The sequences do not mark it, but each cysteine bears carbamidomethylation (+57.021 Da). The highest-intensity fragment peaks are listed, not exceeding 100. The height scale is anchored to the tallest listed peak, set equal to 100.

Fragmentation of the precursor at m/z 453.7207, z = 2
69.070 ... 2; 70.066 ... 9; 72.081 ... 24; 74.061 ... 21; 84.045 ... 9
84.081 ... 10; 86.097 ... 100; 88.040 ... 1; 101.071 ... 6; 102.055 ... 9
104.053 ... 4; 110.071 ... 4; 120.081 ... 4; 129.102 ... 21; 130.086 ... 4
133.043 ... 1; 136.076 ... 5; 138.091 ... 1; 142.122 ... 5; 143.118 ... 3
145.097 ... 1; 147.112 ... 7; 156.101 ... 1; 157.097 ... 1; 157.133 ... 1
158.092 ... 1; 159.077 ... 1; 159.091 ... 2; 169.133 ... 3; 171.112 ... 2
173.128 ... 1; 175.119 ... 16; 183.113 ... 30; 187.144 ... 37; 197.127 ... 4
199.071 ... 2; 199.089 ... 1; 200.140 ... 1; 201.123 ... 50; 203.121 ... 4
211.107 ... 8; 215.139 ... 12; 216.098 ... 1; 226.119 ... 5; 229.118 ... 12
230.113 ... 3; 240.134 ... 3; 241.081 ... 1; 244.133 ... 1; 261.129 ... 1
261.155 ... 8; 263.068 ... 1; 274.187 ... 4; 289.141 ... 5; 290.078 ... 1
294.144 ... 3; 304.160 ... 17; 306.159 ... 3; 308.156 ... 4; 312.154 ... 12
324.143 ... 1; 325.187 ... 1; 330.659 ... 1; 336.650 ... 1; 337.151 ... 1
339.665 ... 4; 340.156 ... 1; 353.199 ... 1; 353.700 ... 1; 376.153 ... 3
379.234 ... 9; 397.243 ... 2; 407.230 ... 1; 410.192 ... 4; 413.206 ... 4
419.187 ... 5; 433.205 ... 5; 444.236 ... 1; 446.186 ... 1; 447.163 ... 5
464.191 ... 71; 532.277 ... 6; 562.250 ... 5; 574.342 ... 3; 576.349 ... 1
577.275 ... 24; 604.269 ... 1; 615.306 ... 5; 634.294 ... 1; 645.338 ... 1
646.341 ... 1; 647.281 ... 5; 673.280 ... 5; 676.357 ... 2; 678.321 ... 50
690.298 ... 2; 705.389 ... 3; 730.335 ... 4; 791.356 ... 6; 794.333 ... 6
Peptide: EVTICER
Chance of being right: 98%
Other contenders: none found
PTMs: only the fixed ones | Formula: C36H63N11O14S | Calculated monoisotopic mass: 905.4277 Da | Share of listed intensity explained: 64% | Bonds covered: 5 of 6 | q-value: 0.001 | Protein's organism: Nezara viridula | Neutral mass: 905.427 Da
Annotation:
175.119	y1
304.160	y2
464.191	y3
577.275	y4
289.141	y4^2
678.321	y5
339.665	y5^2
229.118	b2
158.092	y1-NH3
447.163	y3-NH3
330.659	y5-H2O^2
211.107	b2-H2O
312.154	b3-H2O
102.055	a1
201.123	a2
187.144	TI-CO internal
197.127	TI-H2O internal
215.139	TI internal
290.078	CE internal
72.081	imm V
74.061	imm T
84.045	imm E-H2O
86.097	imm L/I
133.043	imm C(cam)

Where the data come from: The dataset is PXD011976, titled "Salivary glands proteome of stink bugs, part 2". The sample was obtained from Nezara viridula. Salivary gland proteomes of two phytophagous stink bugs, the invasive brown marmorated stink bug and the native southern green stink bug, were characterised by LC-MS/MS to compare salivary protein functions relevant to plant-insect interactions. This part of the dataset holds the southern green stink bug sample. Salivary glands from four mature females dissected, crushed and sonicated in extraction buffer; reduced, alkylated, cleaned up with a 2D Clean-Up Kit, digested in solution with trypsin; LC-MS/MS on Q Exactive Plus, positive ion mode. Digestion enzyme: trypsin. MS instrument: Q Exactive Plus.